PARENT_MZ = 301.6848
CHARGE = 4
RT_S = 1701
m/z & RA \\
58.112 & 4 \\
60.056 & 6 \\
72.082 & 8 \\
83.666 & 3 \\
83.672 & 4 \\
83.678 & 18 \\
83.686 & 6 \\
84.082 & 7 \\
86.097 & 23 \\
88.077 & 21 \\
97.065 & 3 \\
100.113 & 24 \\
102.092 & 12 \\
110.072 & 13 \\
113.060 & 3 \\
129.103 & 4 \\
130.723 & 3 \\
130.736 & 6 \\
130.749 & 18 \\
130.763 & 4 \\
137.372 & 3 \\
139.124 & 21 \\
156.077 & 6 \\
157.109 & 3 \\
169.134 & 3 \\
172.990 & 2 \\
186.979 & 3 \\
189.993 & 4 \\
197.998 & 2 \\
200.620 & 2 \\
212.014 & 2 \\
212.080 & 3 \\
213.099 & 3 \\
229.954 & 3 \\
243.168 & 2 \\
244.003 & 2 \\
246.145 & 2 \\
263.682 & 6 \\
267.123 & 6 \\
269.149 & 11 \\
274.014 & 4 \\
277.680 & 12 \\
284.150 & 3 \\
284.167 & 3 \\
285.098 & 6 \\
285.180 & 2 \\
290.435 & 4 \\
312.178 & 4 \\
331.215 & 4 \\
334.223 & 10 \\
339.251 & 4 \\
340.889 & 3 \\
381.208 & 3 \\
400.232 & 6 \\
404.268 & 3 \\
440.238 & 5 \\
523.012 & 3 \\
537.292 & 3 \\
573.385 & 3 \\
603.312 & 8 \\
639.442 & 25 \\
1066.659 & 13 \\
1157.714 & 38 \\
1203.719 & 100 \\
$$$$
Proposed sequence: RRIQLPARGH - very high, 99%
Mods: none
Monoisotopic mass: 1202.7109 Da
Precursor mass error: -0.6 ppm
Matched intensity: 36%
Bonds covered: 6 of 9
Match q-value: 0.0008
Precursor neutral mass: 1202.710 Da
Residues whose order the peaks leave open: I3-Q4, A7-R8
Ion assignments: 156.077 [y1], 213.099 [y2], 440.238 [y4], 537.292 [y5], 269.149 [y5++], 157.109 [b2++], 277.680 [b4++], 334.223 [b5++], 331.215 [b8+++], 381.208 [y7-NH3++], 1203.719 [p], 86.097 [imm. L/I], 110.072 [imm. H]

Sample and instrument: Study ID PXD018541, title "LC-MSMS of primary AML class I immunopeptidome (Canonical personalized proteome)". The sample originates from Homo sapiens. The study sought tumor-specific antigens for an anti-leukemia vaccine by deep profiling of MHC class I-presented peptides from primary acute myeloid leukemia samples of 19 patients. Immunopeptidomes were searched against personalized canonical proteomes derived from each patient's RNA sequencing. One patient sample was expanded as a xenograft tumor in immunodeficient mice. Conditions of this sample: material: xenograft tumor from NSG mouse; clinical group: acute myeloid leukemia; extract: MHC class I peptides. Which protease was used? None; the peptides were measured undigested. The mass spectrometer used for acquisition was Q Exactive HF.